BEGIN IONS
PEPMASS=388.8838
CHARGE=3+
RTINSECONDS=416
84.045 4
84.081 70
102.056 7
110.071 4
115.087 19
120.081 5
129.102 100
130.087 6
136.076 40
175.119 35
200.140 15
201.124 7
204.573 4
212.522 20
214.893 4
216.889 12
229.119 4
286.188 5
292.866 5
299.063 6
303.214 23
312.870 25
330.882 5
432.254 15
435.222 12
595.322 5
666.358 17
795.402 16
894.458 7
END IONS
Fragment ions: 175.119: y1 +R, 303.214: y2 +K, 432.254: y3 +E, 595.322: y4 +Y, 666.358: y5 +A, 795.402: y6 +E, 894.458: y7 +V, 286.188: y2-NH3, 115.087: a2, 84.045: immonium E-H2O, 84.081: immonium K-NH3, 102.056: immonium E, 136.076: immonium Y
Best match: AAKVEAYEKR [firm, 99%]
Precursor mass error: -0.3 ppm
Backbone bonds with an ion: 7 of 9
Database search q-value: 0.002
Observed mass: 1163.630 Da

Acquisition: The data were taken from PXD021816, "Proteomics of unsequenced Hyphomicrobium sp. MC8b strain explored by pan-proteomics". Sample source (organism): Hyphomicrobium sp. MC8b. Sample conditions: strain: MC8b; material: cells; medium: mineral minimal medium; time: exponential phase; genome: PRJEB40967. Proteolysis was carried out with trypsin. These spectra were measured on Q Exactive HF.